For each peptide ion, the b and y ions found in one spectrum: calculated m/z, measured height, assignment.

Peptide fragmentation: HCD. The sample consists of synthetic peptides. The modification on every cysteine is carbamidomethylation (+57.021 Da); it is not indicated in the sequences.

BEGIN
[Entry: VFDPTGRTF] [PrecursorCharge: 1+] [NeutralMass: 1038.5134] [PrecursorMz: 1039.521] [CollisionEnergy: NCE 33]
"mass/charge","height [%]","label"
"267.134","1","y2"
"480.257","1","y4"
"678.357","100","y6"
"773.394","2","b7"
"793.384","1","y7"
"874.442","1","b8"
END

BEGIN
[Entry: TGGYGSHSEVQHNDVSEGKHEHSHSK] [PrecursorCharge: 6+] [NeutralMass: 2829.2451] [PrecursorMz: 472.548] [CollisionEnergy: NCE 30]
"mass/charge","height [%]","label"
"147.113","28","y1"
"159.076","51","b2"
"234.145","64","y2"
"298.151","7","y5++"
"371.204","11","y3"
"431.202","68","y7++"
"458.236","37","y4"
"523.760","52","y9++"
"576.600","33","y15+++"
"588.281","27","y10++"
"595.295","44","y5"
"631.797","100","y11++"
"681.331","43","y12++"
"724.334","72","y19+++"
"724.337","72","y6"
"738.845","36","y13++"
"795.866","40","y14++"
"861.396","14","y7"
"864.396","34","y15++"
END

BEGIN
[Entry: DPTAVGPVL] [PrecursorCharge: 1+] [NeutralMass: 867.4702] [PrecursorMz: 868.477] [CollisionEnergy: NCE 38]
"mass/charge","height [%]","label"
"213.087","30","b2"
"314.135","100","b3"
"328.223","31","y3"
"385.172","51","b4"
"385.245","21","y4"
END

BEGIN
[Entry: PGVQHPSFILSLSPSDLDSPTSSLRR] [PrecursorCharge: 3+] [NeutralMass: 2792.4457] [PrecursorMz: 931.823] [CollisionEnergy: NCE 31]
"mass/charge","height [%]","label"
"155.081","11","b2"
"175.119","9","y1"
"254.150","13","b3"
"309.688","1","y5++"
"382.208","27","b4"
"408.738","4","y7++"
"425.714","1","b8++"
"452.254","65","y8++"
"482.256","2","b9++"
"509.767","2","y9++"
"519.267","52","b5"
"531.336","1","y4"
"538.798","2","b10++"
"566.309","24","y10++"
"582.314","3","b11++"
"616.320","3","b6"
"623.823","1","y11++"
"682.372","1","b13++"
"703.352","1","b7"
"715.865","7","y13++"
"759.381","6","y14++"
"815.923","2","y15++"
"816.469","3","y7"
"850.421","3","b8"
"859.439","5","y16++"
"903.501","16","y8"
"915.981","6","y17++"
"963.505","4","b9"
"972.523","5","y18++"
"1018.528","1","y9"
"1046.058","3","y19++"
"1076.589","2","b10"
"1089.574","8","y20++"
"1131.612","6","y10"
"1138.100","100","y21++"
"1163.621","2","b11"
"1206.630","19","y22++"
"1270.659","4","y23++"
"1276.705","2","b12"
"1320.193","1","y24++"
"1348.704","1","y25++"
"1363.737","2","b13"
"1430.723","3","y13"
"1662.849","2","b16"
"1890.960","2","b18"
END

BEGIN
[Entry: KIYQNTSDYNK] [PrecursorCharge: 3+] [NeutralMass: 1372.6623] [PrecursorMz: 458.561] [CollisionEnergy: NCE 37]
"mass/charge","height [%]","label"
"147.113","100","y1"
"242.186","18","b2"
"261.156","79","y2"
"405.250","27","b3"
"424.219","69","y3"
"533.308","20","b4"
"539.246","56","y4"
"626.278","68","y5"
"647.351","9","b5"
"727.326","9","y6"
"748.399","7","b6"
"835.431","7","b7"
END

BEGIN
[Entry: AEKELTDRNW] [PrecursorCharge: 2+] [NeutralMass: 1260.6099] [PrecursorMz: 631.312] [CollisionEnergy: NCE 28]
"mass/charge","height [%]","label"
"201.087","10","b2"
"205.097","3","y1"
"319.140","3","y2"
"329.182","10","b3"
"458.225","30","b4"
"472.246","2","b8++"
"475.241","15","y3"
"529.267","18","b9++"
"531.272","100","y8++"
"571.309","15","b5"
"590.268","15","y4"
"595.794","16","y9++"
"672.356","3","b6"
"691.316","47","y5"
"787.383","7","b7"
"804.400","57","y6"
"933.442","64","y7"
"943.484","3","b8"
"1057.527","2","b9"
"1061.537","15","y8"
"1190.580","1","y9"
END

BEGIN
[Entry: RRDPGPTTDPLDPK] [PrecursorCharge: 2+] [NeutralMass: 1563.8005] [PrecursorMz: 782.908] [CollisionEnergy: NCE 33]
"mass/charge","height [%]","label"
"147.113","2","y1"
"244.166","20","y2"
"313.210","2","b2"
"359.193","2","y3"
"428.236","12","b3"
"498.746","45","b9++"
"569.329","25","y5"
"603.815","1","b11++"
"661.328","100","b12++"
"996.486","12","b9"
"1137.579","4","y11"
"1321.650","1","b12"
END

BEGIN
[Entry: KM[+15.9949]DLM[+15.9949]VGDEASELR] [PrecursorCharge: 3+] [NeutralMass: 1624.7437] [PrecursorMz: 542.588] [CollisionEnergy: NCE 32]
"mass/charge","height [%]","label"
"175.119","17","y1"
"252.642","4","y4++"
"276.138","3","b2"
"288.203","42","y2"
"326.146","47","b5++"
"375.680","4","b6++"
"391.165","7","b3"
"404.191","3","b7++"
"410.196","1","y7++"
"417.246","15","y3"
"461.704","4","b8++"
"488.241","3","y9++"
"504.278","100","y4"
"526.225","3","b9++"
"575.315","94","y5"
"651.284","75","b5"
"704.357","53","y6"
"750.352","15","b6"
"807.374","7","b7"
"819.384","53","y7"
"876.406","62","y8"
"922.401","13","b8"
"975.474","19","y9"
"1051.443","4","b9"
END